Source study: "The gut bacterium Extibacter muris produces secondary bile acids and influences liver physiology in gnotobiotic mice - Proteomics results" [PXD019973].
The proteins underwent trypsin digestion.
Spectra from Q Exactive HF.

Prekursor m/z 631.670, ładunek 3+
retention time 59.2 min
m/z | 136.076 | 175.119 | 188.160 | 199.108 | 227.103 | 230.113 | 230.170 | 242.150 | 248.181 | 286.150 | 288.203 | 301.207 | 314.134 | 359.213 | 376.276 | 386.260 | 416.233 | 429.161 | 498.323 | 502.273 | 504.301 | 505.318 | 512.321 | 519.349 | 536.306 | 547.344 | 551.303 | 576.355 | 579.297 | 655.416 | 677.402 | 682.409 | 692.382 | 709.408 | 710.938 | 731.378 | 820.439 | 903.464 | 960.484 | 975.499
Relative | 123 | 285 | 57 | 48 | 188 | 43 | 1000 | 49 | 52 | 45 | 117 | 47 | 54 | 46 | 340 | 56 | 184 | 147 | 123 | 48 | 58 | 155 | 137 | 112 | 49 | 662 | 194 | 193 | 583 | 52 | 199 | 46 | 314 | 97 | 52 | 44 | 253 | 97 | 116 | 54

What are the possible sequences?
[TMT6plex]-EGYLQIGATTQQAQR
Confidence: 0.99
Alternatives: none found

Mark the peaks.
| m/z | ion |
|---|---|
| 136.076 | immonium Y |
| 175.119 | y1 |
| 230.113 | int(GAT) |
| 230.170 | tag ion |
| 242.150 | int(IGA) |
| 286.150 | y2-17 |
| 359.213 | b1 |
| 416.233 | b2 |
| 502.273 | y4 |
| 551.303 | a3 |
| 579.297 | b3 |
| 692.382 | b4 |
| 731.378 | y6 |
| 820.439 | b5 |
| 903.464 | y8 |
| 960.484 | y9 |